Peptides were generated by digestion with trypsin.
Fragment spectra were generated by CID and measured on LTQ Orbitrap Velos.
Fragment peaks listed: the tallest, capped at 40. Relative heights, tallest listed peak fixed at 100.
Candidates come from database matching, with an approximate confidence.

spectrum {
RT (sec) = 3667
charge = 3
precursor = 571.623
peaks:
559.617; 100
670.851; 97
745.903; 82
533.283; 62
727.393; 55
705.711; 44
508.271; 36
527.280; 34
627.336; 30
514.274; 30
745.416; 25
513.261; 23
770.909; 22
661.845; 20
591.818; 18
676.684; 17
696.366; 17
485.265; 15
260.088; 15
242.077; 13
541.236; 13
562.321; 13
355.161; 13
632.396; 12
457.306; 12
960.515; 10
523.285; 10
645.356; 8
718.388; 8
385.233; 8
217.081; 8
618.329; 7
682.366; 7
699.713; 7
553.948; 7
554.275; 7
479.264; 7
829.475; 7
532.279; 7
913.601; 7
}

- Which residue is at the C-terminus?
  K, that is, lysine.

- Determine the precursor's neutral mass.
  With 1.00728 as the proton mass, (m/z − 1.00728) × 3 = 1711.847 Da.

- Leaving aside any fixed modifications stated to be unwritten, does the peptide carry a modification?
  Negative.

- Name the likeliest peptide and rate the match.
  DGSLSAHFEHTVAITK [confident]

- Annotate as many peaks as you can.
  b3-18	242.077
b3	260.088
b4-18	355.161
y7^2+	385.233
y13^3+	485.265
y14^3+	514.274
y9^2+	523.285
y15^3+	533.283
b10^2+	541.236
y10^2+	591.818
y11-18^2+	618.329
y11^2+	627.336
y6	632.396
y12-18^2+	661.845
y12^2+	670.851
y13-18^2+	718.388
y13^2+	727.393
y14^2+	770.909